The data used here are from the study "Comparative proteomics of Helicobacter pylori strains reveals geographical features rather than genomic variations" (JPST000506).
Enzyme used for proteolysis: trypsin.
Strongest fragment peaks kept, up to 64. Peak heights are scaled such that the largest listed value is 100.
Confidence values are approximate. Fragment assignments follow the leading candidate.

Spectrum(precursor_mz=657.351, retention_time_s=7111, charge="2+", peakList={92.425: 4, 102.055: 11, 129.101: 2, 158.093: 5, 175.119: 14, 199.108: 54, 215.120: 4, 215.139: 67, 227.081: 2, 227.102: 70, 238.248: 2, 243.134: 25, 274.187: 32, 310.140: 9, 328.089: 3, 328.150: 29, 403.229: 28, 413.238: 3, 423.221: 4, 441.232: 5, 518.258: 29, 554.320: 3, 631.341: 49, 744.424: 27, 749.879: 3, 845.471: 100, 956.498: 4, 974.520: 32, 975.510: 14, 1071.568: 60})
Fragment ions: 845.471 (y7); 227.102 (internal-EP); 215.139 (a2); 1071.568 (y9); 199.108 (internal-EP-CO); 631.341 (y5); 274.187 (y2); 974.520 (y8); 328.150 (internal-PET); 518.258 (y4); 403.229 (y3); 744.424 (y6); 243.134 (b2); 975.510 (y8 M+1); 175.119 (y1); 102.055 (E immonium); 310.140 (internal-PET-H2O); 158.093 (y1-NH3); 441.232 (internal-PETL); 956.498 (y8-H2O); 554.320 (internal-PETLL)
Best match: LEPETLLDEVR
Probability: 99%
PTMs: none | Formula: C57H96N14O21 | Share of listed intensity explained: 96% | Cleavages seen: 9 of 10 | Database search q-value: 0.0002 | Protein's organism: Helicobacter pylori